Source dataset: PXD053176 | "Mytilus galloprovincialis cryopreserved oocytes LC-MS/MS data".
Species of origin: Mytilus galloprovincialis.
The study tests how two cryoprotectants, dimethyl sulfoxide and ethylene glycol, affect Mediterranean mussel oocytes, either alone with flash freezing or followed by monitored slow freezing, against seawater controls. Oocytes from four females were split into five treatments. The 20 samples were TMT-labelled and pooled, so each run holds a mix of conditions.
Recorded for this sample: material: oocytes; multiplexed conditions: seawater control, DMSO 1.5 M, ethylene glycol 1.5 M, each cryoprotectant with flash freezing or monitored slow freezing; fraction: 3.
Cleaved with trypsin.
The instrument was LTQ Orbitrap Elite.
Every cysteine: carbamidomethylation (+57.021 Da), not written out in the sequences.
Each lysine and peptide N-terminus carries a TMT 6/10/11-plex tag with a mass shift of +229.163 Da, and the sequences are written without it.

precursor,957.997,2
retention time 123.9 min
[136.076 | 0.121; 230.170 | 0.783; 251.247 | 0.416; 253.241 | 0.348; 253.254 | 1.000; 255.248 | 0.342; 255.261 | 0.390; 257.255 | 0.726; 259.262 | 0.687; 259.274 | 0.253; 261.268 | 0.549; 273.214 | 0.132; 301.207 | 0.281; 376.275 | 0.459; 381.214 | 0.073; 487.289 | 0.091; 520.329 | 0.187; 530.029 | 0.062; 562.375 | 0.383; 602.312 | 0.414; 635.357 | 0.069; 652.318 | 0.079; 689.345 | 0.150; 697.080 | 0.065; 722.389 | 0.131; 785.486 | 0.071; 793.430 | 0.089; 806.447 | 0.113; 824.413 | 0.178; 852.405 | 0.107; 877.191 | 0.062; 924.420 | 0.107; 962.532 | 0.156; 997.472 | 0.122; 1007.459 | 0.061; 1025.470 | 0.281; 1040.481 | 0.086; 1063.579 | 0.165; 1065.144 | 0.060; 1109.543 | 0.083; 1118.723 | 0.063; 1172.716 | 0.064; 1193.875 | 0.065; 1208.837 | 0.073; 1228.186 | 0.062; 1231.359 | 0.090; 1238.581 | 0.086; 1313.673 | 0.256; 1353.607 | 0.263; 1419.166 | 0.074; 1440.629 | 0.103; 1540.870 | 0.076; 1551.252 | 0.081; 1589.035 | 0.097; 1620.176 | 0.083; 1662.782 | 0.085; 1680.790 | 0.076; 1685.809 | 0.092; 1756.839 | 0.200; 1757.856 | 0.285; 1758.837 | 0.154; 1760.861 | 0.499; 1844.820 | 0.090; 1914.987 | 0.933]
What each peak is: y1 +K (376.275); y3 +SV (562.375); y5 +ED (806.447); y7 +GV (962.532); y8 +T (1063.579); y10 +SY (1313.673); b1 +A (301.207); b2 +W (487.289); b3 +D (602.312); b4 +S (689.345); b5 +Y (852.405); b8 +TGV (1109.543); b9 +E (1238.581); b10 +D (1353.607); b11 +S (1440.629); a1 (273.214); a5 (824.413); prec (1914.987); imm. Y (136.076); intact tag (230.170)
Candidate: AWDSYTGVEDSVK
Reliability: confident
Intensity explained: 38% | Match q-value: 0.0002 | Precursor neutral mass: 1913.979 Da | Order not shown by the fragments: G7-V8